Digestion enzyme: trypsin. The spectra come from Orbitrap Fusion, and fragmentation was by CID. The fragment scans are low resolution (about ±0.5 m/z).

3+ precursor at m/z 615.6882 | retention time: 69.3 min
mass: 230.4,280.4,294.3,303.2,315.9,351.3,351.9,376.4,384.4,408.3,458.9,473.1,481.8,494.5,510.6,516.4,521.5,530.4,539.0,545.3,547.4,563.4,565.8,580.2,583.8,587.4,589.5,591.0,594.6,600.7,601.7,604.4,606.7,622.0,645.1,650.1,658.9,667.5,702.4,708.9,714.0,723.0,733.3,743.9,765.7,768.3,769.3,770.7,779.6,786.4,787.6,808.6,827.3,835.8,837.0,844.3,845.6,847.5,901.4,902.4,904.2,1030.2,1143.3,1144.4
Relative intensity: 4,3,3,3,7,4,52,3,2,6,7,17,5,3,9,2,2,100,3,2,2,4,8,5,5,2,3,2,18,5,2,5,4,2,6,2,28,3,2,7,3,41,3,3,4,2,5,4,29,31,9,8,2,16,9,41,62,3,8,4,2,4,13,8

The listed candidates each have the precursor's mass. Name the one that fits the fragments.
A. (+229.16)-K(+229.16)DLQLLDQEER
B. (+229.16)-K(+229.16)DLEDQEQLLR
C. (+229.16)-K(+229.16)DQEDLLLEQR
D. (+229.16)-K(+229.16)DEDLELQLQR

B fits best. Tally of matched b and y ions: 9 for A, 16 for B, 9 for C and 10 for D.

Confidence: firm, 99%
Fragment ions:
y6: 786.4
y7: 901.4
y9: 1143.3
b1: 587.4
b2: 702.4
b2^2: 351.9
b4^2: 473.1
b5^2: 530.4
b6^2: 594.6
b7^2: 658.9
b8^2: 723.0
b9^2: 779.6
b10^2: 835.8
a3: 787.6
y7 13C: 902.4
y9 13C: 1144.4